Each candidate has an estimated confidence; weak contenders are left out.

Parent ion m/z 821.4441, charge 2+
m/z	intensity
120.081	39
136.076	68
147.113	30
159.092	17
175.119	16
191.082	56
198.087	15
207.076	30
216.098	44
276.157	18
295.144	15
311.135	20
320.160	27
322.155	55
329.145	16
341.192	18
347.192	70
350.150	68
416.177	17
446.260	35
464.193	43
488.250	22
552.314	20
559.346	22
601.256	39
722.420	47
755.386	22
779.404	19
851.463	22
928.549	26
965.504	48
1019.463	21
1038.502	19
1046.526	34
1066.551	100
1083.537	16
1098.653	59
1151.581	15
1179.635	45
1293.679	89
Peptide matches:
* [Acetyl]-ASQSQGIQQLLVAEK - 0.99
Mods: acetylation on the N-terminus; Monoisotopic mass: 1640.8733 Da; Precursor mass error: +0.2 ppm; Protein: V-type proton ATPase subunit G (NEMVEDRAFT_v1g191954, A7SP62); Protein's organism: Nematostella vectensis; Observed mass: 1640.874 Da; Order not shown by the fragments: A1-Q3, Q8-L10
Marked peaks:
y1: 147.113
y2: 276.157
y3: 347.192
y4: 446.260
y5: 559.346
y8: 928.549
y10: 1098.653
b3: 329.145
b4: 416.177
b6: 601.256
b10: 1083.537
b3-H2O: 311.135

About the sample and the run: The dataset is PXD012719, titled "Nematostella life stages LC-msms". The sample originates from Nematostella vectensis. The protein sample was treated with trypsin for digestion. Measurements were performed with Q Exactive as the instrument. Multiply charged fragments may be listed at their singly charged m/z, since the data were charge-deconvoluted.